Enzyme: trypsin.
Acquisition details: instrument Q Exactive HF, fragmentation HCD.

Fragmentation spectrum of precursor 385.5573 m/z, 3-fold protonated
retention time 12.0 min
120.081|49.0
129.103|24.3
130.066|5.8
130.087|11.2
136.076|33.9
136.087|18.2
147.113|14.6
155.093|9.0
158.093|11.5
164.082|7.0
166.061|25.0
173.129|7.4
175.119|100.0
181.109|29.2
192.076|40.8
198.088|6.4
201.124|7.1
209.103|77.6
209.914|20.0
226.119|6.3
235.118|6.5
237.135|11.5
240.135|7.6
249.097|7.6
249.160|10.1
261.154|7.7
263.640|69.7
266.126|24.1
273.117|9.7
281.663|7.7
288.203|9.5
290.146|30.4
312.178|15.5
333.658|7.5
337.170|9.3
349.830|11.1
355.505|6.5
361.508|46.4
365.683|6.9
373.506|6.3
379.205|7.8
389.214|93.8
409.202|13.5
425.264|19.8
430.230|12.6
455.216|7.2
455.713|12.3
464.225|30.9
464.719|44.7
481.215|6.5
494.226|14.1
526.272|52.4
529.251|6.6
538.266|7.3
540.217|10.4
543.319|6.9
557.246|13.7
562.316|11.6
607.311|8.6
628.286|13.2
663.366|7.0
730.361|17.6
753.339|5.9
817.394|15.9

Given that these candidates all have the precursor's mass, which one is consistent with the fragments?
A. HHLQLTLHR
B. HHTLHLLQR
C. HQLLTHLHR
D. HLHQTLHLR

Candidate C. Count of matched b and y ions: 3 for A, 1 for B, 8 for C and 3 for D.

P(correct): 0.99
Fragment ions:
| m/z | ion |
|---|---|
| 175.119 | y1 |
| 312.178 | y2 |
| 425.264 | y3 |
| 562.316 | y4 |
| 281.663 | y4^2 |
| 663.366 | y5 |
| 266.126 | b2 |
| 379.205 | b3 |
| 158.093 | y1-17 |
| 249.097 | b2-17 |